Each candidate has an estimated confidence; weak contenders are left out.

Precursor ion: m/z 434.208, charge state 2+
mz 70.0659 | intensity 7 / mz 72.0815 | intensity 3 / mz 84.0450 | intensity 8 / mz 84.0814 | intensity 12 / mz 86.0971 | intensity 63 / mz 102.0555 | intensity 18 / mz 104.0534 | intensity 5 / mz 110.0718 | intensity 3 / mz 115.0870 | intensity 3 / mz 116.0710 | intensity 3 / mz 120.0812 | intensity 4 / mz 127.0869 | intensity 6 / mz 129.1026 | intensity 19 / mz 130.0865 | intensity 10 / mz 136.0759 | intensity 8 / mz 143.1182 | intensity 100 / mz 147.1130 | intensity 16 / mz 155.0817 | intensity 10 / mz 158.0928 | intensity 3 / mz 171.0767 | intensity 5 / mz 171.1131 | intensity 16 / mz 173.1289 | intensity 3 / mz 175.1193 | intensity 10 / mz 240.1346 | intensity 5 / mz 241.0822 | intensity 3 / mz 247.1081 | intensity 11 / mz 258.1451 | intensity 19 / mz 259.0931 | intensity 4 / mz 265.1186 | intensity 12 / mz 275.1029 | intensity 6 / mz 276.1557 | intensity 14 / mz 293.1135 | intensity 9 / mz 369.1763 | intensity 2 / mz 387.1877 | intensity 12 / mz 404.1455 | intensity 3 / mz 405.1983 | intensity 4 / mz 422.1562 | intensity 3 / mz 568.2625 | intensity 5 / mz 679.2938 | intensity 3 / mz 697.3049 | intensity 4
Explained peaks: [(147.1130, "y1"), (276.1557, "y2"), (405.1983, "y3"), (568.2625, "y4"), (697.3049, "y5"), (171.1131, "b2"), (129.1026, "y1-H2O"), (130.0865, "y1-NH3"), (258.1451, "y2-H2O"), (387.1877, "y3-H2O"), (679.2938, "y5-H2O"), (143.1182, "a2"), (241.0822, "int(EE-H2O)"), (259.0931, "int(EE)"), (265.1186, "int(EY-CO)"), (275.1029, "int(EY-H2O)"), (293.1135, "int(EY)"), (404.1455, "int(EYE-H2O)"), (422.1562, "int(EYE)"), (84.0450, "imm E-H2O"), (84.0814, "imm K-NH3"), (86.0971, "imm L/I"), (102.0555, "imm E"), (136.0759, "imm Y")]
Top hit: GLEYEEK
Est. probability: 0.99
Mods: none
Chemical formula: C38H58N8O15
Calculated monoisotopic mass: 866.4022 Da
Intensity explained: 82%
Backbone bonds with an ion: 5 of 6
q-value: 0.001
From protein: Aspartyl/glutamyl-tRNA(Asn/Gln) amidotransferase subunit B (gatB, Q9RF06)
Precursor neutral mass: 866.401 Da
Order not fixed by the main ion series: G1-L2

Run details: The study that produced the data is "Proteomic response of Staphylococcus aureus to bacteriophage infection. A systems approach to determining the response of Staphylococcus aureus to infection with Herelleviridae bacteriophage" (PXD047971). In terms of species, the sample is from Staphylococcus aureus. The study asks how a phage-resistant clinical Staphylococcus aureus strain of sequence type 239 responds to infection with a Herelleviridae phage. Exponential cultures were either infected with phage vB_SauM-515A1 at MOI 10 or left uninfected for 30 min, in three biological replicates, and analysed by proteomics alongside transcriptomics. Recorded for this sample: strain: SA191REV (sequence type 239); material: cells; medium: LB. The peptides result from digestion with trypsin. Tandem mass spectra were obtained on Q Exactive HF.